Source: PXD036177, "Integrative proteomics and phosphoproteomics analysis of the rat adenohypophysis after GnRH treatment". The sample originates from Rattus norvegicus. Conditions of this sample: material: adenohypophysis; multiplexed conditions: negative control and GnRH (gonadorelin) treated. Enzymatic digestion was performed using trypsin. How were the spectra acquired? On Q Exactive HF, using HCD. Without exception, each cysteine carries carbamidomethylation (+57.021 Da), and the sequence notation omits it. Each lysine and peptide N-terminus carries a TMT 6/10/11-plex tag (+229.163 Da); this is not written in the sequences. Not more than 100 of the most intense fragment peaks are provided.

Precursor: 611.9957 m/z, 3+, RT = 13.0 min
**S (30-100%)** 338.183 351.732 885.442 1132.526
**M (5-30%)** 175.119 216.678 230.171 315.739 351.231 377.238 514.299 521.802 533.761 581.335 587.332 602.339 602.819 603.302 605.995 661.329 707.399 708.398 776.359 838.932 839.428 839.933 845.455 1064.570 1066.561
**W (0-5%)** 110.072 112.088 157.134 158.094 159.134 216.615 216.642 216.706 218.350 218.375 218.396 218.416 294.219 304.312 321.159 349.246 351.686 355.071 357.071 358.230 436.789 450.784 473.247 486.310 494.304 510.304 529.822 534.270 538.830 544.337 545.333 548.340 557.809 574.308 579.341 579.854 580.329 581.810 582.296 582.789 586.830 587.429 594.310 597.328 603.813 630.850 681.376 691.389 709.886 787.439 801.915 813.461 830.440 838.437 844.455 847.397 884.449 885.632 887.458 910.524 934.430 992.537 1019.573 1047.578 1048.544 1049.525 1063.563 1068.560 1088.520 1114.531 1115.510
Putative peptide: KDPTSAN(deam)STGPSGR
Confidence in the match: 99%
Formula: C70[13C]8H130N20[15N]2O28
Monoisotopic mass: 1832.9634 Da
Intensity explained: 40%
Bond coverage: 10 of 13
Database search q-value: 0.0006
Protein's organism: Rattus norvegicus
Residues the ladder does not order: P3-T4, P11-G13
Fragment matches:
351.732	b2^2+
1132.526	y12
661.329	y7
175.119	y1
587.332	b7^2+
230.171	cleaved tag
776.359	y8
605.995	p-H2O^3+
709.886	b10^2+
158.094	y1-NH3
494.304	b5^2+
630.850	b8^2+
112.088	imm(R-NH3)
934.430	y10
529.822	b6^2+
450.784	b4^2+
1114.531	y12-H2O
681.376	b9^2+
847.397	y9
587.429	b1
1115.510	y12-NH3
473.247	y5
830.440	b13^2+
294.219	b1^2+